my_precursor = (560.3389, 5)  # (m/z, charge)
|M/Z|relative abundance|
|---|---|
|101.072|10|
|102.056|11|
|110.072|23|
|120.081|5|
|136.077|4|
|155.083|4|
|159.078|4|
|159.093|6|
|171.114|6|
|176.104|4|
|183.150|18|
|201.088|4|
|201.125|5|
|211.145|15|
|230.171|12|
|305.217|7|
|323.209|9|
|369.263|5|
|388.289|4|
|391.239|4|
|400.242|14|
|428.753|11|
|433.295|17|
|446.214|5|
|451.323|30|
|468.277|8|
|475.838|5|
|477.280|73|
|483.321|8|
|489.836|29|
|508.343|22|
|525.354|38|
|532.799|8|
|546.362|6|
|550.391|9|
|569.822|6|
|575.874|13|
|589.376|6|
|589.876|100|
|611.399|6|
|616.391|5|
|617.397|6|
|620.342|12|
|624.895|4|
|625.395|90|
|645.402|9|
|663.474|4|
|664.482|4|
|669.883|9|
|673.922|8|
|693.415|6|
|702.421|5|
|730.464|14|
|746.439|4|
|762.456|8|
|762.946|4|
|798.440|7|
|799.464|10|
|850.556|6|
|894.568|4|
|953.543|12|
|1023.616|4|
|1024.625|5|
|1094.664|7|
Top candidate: [TMTpro]-K[TMTpro]AGLAEAPLVTGQPGPGHGK[TMTpro]
Probability: 99%
Modifications: a TMTpro tag on the N-terminus, a TMTpro tag on K1 and a TMTpro tag on K20
Chemical formula: C107[13C]21H212N28[15N]6O34
Explained intensity: 78%
Bond coverage: 17 of 19
Protein: Phosphatidylinositol 4-phosphate 5-kinase type-1 gamma (Pip5k1c, O70161)
Location: 37-56
Observed mass: 2796.658 Da
Fragment matches:
| m/z | ion |
|---|---|
| 589.876 | b6 2+ |
| 625.395 | b7 2+ |
| 477.280 | y7 2+ |
| 525.354 | b5 2+ |
| 451.323 | y1 |
| 489.836 | b4 2+ |
| 110.072 | imm H |
| 508.343 | y2 |
| 183.150 | PL-CO internal |
| 433.295 | b3 2+ |
| 211.145 | PL internal |
| 400.242 | y5 2+ |
| 730.464 | b9 2+ |
| 620.342 | y10 2+ |
| 953.543 | y7 |
| 102.056 | imm E |
| 428.753 | y6 2+ |
| 101.072 | imm Q |
| 645.402 | y3 |
| 323.209 | y3 2+ |
| 669.883 | y11 2+ |
| 673.922 | b8 2+ |
| 532.799 | y8-NH3 2+ |
| 305.217 | whole tag |
| 171.114 | GL internal |
| 569.822 | y9 2+ |
| 616.391 | b7-H2O 2+ |
| 446.214 | PGPGH internal |
| 201.125 | VT internal |
| 702.421 | y4 |
| 369.263 | b1 2+ |
| 201.088 | AE internal |
| 159.078 | TG internal |
| 155.083 | PG internal |

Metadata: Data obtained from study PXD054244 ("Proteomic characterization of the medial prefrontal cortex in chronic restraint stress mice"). organism=Mus musculus. Sample conditions: material: medial prefrontal cortex. Digestion enzyme: trypsin. The instrument in this experiment was Orbitrap Fusion Lumos.